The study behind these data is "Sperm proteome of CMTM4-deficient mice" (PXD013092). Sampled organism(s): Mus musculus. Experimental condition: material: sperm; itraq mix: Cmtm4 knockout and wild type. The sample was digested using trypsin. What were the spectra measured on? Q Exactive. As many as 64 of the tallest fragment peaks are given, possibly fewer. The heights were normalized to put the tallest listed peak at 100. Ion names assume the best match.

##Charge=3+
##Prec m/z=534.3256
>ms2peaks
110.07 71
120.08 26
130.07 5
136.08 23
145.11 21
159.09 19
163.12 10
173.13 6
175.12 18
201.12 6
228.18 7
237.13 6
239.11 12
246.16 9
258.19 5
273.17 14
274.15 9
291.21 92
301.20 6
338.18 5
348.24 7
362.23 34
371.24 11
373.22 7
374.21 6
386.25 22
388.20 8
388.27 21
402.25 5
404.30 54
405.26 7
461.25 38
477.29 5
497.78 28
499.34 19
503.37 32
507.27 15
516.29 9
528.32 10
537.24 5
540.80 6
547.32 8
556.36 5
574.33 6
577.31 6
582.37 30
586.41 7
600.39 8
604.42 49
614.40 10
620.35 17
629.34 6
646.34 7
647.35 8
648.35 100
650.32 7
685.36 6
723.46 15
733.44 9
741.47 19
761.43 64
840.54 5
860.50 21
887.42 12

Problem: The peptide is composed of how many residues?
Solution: The peptide is 12 residues long.

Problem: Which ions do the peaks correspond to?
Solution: 291.21 (y1), 404.30 (y2), 503.37 (y3), 604.42 (y4), 741.47 (y5), 371.24 (y5(2+)), 840.54 (y6), 274.15 (b1), 388.20 (b3), 648.35 (b5), 761.43 (b6), 860.50 (b7), 586.41 (y4-18), 723.46 (y5-18), 362.23 (y5-18(2+)), 540.80 (b9-18(2+)), 246.16 (a1), 620.35 (a5), 733.44 (a6), 528.32 (parent-18(3+)), 173.13 (internal TV-28), 201.12 (internal TV), 237.13 (internal VH), 239.11 (internal HT), 338.18 (internal VHT), 110.07 (Imm-H), 120.08 (Imm-F), 145.11 (cleaved tag)

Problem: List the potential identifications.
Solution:
1. [iTRAQ4plex]-EGGFLLVHTVLK[iTRAQ4plex]: 0.99

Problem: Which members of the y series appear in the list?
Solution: y1, y2, y3, y4, y5 and y6.

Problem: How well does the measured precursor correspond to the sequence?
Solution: Calc. m/z 534.3270, error -2.6 ppm.